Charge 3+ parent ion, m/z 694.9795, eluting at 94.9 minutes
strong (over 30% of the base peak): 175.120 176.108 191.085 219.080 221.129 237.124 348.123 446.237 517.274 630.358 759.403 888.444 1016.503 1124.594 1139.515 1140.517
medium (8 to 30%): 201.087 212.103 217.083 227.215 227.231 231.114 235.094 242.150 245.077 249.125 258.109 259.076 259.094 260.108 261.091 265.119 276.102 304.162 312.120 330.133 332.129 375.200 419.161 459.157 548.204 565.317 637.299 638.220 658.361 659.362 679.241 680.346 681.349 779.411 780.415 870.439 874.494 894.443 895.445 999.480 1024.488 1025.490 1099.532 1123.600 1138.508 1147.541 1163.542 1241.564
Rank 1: SMEAEMIQM[+15.9949]QEELAAAER
Estimated confidence: 75%
Other contenders: SMEAEM[+15.9949]IQMQEELAAAER (20%)
Precursor neutral mass: 2081.917 Da
Ions assigned for the first candidate: y1 (175.120), y2 (304.162), y3 (375.200), y4 (446.237), y5 (517.274), y6 (630.358), y7 (759.403), y8 (888.444), y9 (1016.503), y10 (1163.542), b2 (219.080), b3 (348.123), b4 (419.161), b5 (548.204), b6 (679.241), y8-H2O (870.439), y9-NH3 (999.480), y11-H2O^2+ (637.299), a2 (191.085), EA internal (201.087), IQ internal (242.150), QE internal (258.109), EE internal (259.094), ME internal (261.091), QM[+15.9949] internal (276.102), EAE-H2O internal (312.120), EAE internal (330.133), MEA internal (332.129)

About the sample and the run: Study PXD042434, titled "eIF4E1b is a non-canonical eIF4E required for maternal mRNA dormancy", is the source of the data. The sample was taken from Danio rerio. The proteins were cleaved with trypsin. The experiment used HCD for fragmentation.